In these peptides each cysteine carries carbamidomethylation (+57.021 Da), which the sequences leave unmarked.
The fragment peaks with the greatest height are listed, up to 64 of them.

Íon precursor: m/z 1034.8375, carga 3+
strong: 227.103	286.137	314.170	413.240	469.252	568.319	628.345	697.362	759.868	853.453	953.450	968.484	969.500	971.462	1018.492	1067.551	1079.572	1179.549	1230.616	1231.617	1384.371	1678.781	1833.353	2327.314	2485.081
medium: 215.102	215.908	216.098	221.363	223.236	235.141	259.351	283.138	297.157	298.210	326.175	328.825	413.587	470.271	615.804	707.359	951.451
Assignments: 469.252 y4, 568.319 y5 +V, 697.362 y6 +E, 853.453 y8 +GV, 968.484 y9 +D, 1067.551 y10 +V, 1230.616 y11 +Y, 615.804 y11++, 298.210 b3 +VVV, 413.240 b4 +D, 971.462 b9, 951.451 y9-NH3, 953.450 b9-H2O, 1179.549 b11-H2O, 215.102 int VD, 216.098 int SQ, 227.103 int PE, 314.170 int VVD, 1231.617 y11 iso1
Top candidate: VVVDVSQEDPEVQFNWYVDGVEVHNAK via the M+1 peak
Probability: 70%
Next best: VVVDVSQEDPEVQFN[Deamidated]WYVDGVEVHNAK 15%
Protein: Immunoglobulin heavy constant gamma 4 (IGHG4, P01861)

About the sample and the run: The biological source of the sample is Homo sapiens. Experimental condition: material: colon mucosa biopsy; clinical group: rheumatoid arthritis, gastrointestinal healthy; method: label-free LC-MS/MS, Q Exactive Plus, positive DDA. Peptide fragmentation: HCD.